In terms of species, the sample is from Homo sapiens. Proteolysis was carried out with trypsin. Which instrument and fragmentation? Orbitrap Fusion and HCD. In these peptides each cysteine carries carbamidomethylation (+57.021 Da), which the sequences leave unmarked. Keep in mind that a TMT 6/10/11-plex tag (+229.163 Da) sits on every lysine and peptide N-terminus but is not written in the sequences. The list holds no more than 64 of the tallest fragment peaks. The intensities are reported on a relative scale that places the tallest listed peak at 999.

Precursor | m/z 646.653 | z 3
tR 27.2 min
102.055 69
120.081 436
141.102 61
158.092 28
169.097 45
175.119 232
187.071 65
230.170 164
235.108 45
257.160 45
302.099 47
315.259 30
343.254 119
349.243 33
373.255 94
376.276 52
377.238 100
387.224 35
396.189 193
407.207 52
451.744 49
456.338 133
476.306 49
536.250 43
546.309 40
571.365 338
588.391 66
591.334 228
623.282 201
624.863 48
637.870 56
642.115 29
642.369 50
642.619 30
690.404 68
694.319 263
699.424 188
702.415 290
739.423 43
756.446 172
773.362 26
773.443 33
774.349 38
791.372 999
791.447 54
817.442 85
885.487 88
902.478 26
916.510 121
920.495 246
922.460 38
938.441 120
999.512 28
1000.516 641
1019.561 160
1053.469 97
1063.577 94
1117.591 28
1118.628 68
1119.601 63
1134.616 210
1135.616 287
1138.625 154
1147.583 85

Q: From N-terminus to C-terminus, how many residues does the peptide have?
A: Residues: 15.

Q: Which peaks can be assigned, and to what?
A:
175.119,y1 +R
407.207,y3 +MT
536.250,y4 +E
623.282,y5 +S
694.319,y6 +A
791.372,y7 +P
396.189,y7²⁺
938.441,y8 +F
1053.469,y9 +D
343.254,b1 +I
456.338,b2 +L
571.365,b3 +D
699.424,b4 +Q
756.446,b5 +G
885.487,b6 +E
1000.516,b7 +D
1147.583,b8 +F
158.092,y1-NH3
773.362,y7-H2O
774.349,y7-NH3
739.423,b5-NH3
315.259,a1
141.102,internal-PA-CO
169.097,internal-PA
187.071,internal-GE
302.099,internal-GED
102.055,imm. E
120.081,imm. F
230.170,tag ion

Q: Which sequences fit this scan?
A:
1. ILDQGEDFPASEMTR (99%)
Probably mixed in: FVDVTEVVR, charge 2, m/z 646.87; its peaks: y3 373.255, b2 476.306, b3 591.334, b4 690.404, y6 702.415, b5 791.447, y7 817.442, y8 916.510, b6 920.495, b7 1019.561, b8 1118.628